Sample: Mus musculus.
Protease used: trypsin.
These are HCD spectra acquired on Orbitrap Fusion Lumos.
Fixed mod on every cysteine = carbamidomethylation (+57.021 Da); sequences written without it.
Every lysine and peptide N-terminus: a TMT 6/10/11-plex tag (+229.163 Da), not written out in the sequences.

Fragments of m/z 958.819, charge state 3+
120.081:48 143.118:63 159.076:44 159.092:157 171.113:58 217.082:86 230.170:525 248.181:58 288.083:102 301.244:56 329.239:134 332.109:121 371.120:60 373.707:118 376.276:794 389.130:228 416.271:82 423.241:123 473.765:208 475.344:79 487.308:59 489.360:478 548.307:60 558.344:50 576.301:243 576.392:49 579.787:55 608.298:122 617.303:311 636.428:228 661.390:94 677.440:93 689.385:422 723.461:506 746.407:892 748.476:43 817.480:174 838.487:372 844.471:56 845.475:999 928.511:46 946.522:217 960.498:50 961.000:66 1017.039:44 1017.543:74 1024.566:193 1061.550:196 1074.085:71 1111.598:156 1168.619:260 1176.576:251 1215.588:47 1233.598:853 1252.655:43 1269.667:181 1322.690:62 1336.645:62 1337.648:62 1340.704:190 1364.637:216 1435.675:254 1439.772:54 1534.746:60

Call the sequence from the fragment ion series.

Neutral mass 2873.435 Da (precursor m/z 958.819, 3+).

Stepping through the y ions from the C-terminus, beginning from water plus a proton (19.018):
y1 376.276: +357.258 = K(+229.16)
y2 489.360: +113.084 = L/I
y3 636.428: +147.068 = F
y4 723.461: +87.033 = S
y5 838.487: +115.026 = D
y6 1024.566: +186.079 = W
y7 1111.598: +87.032 = S
y8 1168.619: +57.021 = G
y9 1269.667: +101.048 = T
y10 1340.704: +71.037 = A
y11 1439.772: +99.068 = V
From: last y ion; to: whole peptide (MH+); difference: 1434.67 = an open gap

b series, reading in from the N-terminus, initial value a proton (1.007):
b1 329.239: +328.232 = V with the terminal +229.16
b2 416.271: +87.032 = S
b3 576.301: +160.030 = C(+57.02)
b4 689.385: +113.084 = L/I
b5 746.407: +57.022 = G
b6 845.475: +99.068 = V
b7 946.522: +101.047 = T
b8 1061.550: +115.028 = D
b9 1176.576: +115.026 = D
b10 1233.598: +57.022 = G
b11 1364.637: +131.039 = M
b12 1435.675: +71.038 = A
b13 1534.746: +99.071 = V

The matched sequence, VSCLGVTDDGMAVATGSWDSFLK, has a theoretical mass of 2873.435 Da. The steps do not tell L from I, so the letters chosen there are not shown by the ladders.

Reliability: firm, 99%
Ion assignments:
- y1+, 376.276
- y2+, 489.360
- y3+, 636.428
- y4+, 723.461
- y5+, 838.487
- y6+, 1024.566
- y7+, 1111.598
- y8+, 1168.619
- y9+, 1269.667
- y10+, 1340.704
- y11+, 1439.772
- b1+, 329.239
- b2+, 416.271
- b3+, 576.301
- b4+, 689.385
- b5+, 746.407
- b6+, 845.475
- b7+, 946.522
- b8+, 1061.550
- b9+, 1176.576
- b10+, 1233.598
- b11+, 1364.637
- b12+, 1435.675
- b13+, 1534.746
- y10-H2O+, 1322.690
- b7-H2O+, 928.511
- b10-H2O+, 1215.588
- a1+, 301.244
- a3+, 548.307
- a4+, 661.390
- a6+, 817.480
- a11+, 1336.645
- int(LG-CO), 143.118
- int(TG), 159.076
- int(LG), 171.113
- int(TD), 217.082
- int(DDG), 288.083
- int(TDD), 332.109
- int(TDDG), 389.130
- imm(F), 120.081
- imm(W), 159.092
- tag ion, 230.170
- a11+ isotope, 1337.648